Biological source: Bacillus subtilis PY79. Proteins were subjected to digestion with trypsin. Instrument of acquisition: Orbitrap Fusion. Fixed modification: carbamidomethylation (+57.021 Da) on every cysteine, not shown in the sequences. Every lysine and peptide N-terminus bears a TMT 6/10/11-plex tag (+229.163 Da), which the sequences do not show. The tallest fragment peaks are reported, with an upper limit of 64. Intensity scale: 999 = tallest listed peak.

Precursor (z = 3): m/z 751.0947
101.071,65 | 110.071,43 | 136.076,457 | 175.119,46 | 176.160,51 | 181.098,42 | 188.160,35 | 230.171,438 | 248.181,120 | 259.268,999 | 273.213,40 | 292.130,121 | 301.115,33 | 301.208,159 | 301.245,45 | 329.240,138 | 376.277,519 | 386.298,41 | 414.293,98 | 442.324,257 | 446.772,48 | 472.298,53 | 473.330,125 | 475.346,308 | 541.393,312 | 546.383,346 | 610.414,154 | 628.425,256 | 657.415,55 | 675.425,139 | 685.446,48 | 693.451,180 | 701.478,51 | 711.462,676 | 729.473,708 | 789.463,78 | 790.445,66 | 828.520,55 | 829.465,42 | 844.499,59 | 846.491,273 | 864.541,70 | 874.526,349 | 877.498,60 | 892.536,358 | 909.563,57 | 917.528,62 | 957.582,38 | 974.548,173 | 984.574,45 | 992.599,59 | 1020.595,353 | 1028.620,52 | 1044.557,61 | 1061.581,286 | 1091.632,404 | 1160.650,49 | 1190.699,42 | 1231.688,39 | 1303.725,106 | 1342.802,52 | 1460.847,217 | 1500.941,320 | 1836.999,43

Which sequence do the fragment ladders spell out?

The precursor's neutral mass is 2250.262 Da, given m/z 751.0947 and charge 3+.

Starting from water plus a proton (19.018), the y series reads from the C-terminus:
y1 376.277: +357.259 = K(+229.16)
y2 475.346: +99.069 = V
y3 546.383: +71.037 = A
y4 675.425: +129.042 = E
y5 789.463: +114.038 = N
y6 846.491: +57.028 = G
y7 917.528: +71.037 = A
y8 974.548: +57.020 = G
y9 1061.581: +87.033 = S
y10 1160.650: +99.069 = V
y11 1231.688: +71.038 = A
From: last y ion; to: whole peptide (MH+); difference: 1019.58 = a gap, left open

The b series goes from the N-terminus, and its starting value is a proton (1.007):
b1 329.240: +328.233 = V with the terminal +229.16
b2 442.324: +113.084 = L/I
b3 541.393: +99.069 = V
b4 628.425: +87.032 = S
b5 729.473: +101.048 = T
b6 892.536: +163.063 = Y
b7 1020.595: +128.059 = Q
b8 1091.632: +71.037 = A
b9 1190.699: +99.067 = V

The peptide that matches is VIVSTYQAVSGAGNEAVK, with a calculated mass of 2250.263 Da. The ladders do not distinguish L from I.

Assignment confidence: confident
Peak identities: 101.071 = Imm-Q, 136.076 = Imm-Y, 230.171 = tag ion, 292.130 = int YQ, 301.115 = int GNE, 301.245 = a(1), 329.240 = b(1), 376.277 = y(1), 442.324 = b(2), 475.346 = y(2), 541.393 = b(3), 546.383 = y(3), 610.414 = b(4)-H2O, 628.425 = b(4), 657.415 = y(4)-H2O, 675.425 = y(4), 701.478 = a(5), 711.462 = b(5)-H2O, 729.473 = b(5), 789.463 = y(5), 829.465 = y(6)-NH3, 846.491 = y(6), 864.541 = a(6), 874.526 = b(6)-H2O, 892.536 = b(6), 917.528 = y(7), 974.548 = y(8), 992.599 = a(7), 1020.595 = b(7), 1044.557 = y(9)-NH3, 1061.581 = y(9), 1091.632 = b(8), 1160.650 = y(10), 1190.699 = b(9), 1231.688 = y(11)